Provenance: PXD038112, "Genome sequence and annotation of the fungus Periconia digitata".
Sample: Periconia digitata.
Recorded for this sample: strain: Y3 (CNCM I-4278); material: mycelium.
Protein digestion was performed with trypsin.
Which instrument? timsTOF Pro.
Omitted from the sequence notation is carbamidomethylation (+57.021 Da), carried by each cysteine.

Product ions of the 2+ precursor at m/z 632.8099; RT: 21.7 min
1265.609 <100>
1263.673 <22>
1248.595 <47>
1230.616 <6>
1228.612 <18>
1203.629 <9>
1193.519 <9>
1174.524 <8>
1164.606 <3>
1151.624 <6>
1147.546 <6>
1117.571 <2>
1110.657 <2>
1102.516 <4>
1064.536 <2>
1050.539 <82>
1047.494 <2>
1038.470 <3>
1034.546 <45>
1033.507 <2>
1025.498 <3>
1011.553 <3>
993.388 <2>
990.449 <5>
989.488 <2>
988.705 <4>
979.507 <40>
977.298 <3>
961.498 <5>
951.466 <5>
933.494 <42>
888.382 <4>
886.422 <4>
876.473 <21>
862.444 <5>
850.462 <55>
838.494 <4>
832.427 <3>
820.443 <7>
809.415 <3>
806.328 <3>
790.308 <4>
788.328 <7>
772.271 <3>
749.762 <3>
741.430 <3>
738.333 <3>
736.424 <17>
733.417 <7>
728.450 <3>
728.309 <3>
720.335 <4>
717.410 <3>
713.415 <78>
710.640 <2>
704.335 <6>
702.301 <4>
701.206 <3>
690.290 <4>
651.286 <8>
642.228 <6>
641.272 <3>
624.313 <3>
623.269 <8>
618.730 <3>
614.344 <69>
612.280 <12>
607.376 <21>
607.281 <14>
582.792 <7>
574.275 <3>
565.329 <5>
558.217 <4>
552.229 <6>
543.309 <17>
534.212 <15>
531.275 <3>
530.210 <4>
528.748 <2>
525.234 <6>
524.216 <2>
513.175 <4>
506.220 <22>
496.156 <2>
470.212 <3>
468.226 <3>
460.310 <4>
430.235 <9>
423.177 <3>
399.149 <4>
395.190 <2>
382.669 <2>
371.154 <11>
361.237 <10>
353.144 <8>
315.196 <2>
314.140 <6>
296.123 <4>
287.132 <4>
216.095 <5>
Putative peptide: ETTGYVALDPAK (very likely)
Theoretical neutral mass: 1263.6347 Da; Precursor error: -23.3 ppm; Share of listed intensity explained: 32%; Cleavages seen: 9 of 11; Protein: Uncharacterized protein (PDIGIT_LOCUS15669, A0A9W4UWG8); Organism: Periconia digitata
Labelled peaks:
mz,ion
315.196,y3
430.235,y4
543.309,y5
614.344,y6
713.415,y7
876.473,y8
933.494,y9
1034.546,y10
552.229,b5
651.286,b6
1047.494,b10
1117.571,y11-H2O
314.140,b3-H2O
371.154,b4-H2O
534.212,b5-H2O
704.335,b7-H2O
624.313,precursor-NH3²⁺
Probably mixed in: TNAENEFVTIK (2+), giving b2 216.095, b3 287.132, y4 460.310, y5 607.376, y6 736.424, b7 806.328, y7 850.462, y8 979.507, y9 1050.539